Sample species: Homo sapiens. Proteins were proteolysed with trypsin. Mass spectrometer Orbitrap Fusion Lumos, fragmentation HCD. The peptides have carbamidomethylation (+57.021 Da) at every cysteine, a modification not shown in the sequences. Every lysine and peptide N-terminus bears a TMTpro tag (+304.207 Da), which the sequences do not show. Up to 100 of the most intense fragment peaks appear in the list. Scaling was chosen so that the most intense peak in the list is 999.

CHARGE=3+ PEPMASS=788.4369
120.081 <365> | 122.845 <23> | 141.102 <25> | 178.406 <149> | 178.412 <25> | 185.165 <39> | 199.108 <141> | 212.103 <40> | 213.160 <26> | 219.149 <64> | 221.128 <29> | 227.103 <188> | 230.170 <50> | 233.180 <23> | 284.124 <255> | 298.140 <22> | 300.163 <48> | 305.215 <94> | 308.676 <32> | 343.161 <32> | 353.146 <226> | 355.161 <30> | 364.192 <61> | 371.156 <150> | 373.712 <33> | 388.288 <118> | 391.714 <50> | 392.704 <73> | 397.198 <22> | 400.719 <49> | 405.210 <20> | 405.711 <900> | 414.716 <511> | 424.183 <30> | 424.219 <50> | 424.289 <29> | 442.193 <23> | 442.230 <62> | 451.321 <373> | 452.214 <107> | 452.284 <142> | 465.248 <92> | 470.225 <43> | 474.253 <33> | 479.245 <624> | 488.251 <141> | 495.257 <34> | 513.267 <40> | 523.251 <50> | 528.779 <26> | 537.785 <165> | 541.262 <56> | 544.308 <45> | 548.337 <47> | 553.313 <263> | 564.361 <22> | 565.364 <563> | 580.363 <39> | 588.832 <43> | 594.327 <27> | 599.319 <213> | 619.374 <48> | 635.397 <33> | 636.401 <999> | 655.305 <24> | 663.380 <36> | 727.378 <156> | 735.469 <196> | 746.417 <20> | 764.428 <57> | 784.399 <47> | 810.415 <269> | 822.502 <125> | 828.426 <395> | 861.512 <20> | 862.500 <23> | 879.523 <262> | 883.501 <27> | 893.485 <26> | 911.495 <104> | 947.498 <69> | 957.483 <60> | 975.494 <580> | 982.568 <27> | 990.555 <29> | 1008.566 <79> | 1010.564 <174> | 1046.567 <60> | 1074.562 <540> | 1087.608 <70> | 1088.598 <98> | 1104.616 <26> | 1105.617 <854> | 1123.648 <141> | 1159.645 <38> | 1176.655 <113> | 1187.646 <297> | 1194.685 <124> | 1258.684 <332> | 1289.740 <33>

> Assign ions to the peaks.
{"imm F": 120.081, "internal VL-CO": 185.165, "internal PE-CO": 199.108, "internal VL": 213.160, "internal PE": 227.103, "internal PEG": 284.124, "internal APE": 298.140, "cleaved tag": 305.215, "internal APEG": 355.161, "internal PEGS": 371.156, "a1+": 424.289, "y1+": 451.321, "b1+": 452.284, "internal PEGSV": 470.225, "internal PEGSVA": 541.262, "y8-H2O++": 544.308, "y2-NH3+": 548.337, "y8++": 553.313, "y2+": 565.364, "y9++": 588.832, "b2+": 599.319, "y3-NH3+": 619.374, "y3+": 636.401, "b3-CH4SO+": 663.380, "b3+": 727.378, "y4+": 735.469, "b4-CH4SO+": 764.428, "b4-H2O+": 810.415, "y5+": 822.502, "b4+": 828.426, "y6-H2O+": 861.512, "y6-NH3+": 862.500, "y6+": 879.523, "b5-CH4SO+": 911.495, "a5+": 947.498, "b5-H2O+": 957.483, "b5+": 975.494, "y7-H2O+": 990.555, "y7+": 1008.566, "b6-CH4SO+": 1010.564, "a6+": 1046.567, "b6+": 1074.562, "y8-H2O+": 1087.608, "y8-NH3+": 1088.598, "y8+": 1105.617, "b7-CH4SO+": 1123.648, "a7+": 1159.645, "y9+": 1176.655, "b7+": 1187.646, "b8-CH4SO+": 1194.685, "b8+": 1258.684, "y10+": 1289.740}

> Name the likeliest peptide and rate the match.
FM[+15.9949]QTFVLAPEGSVANK (99%)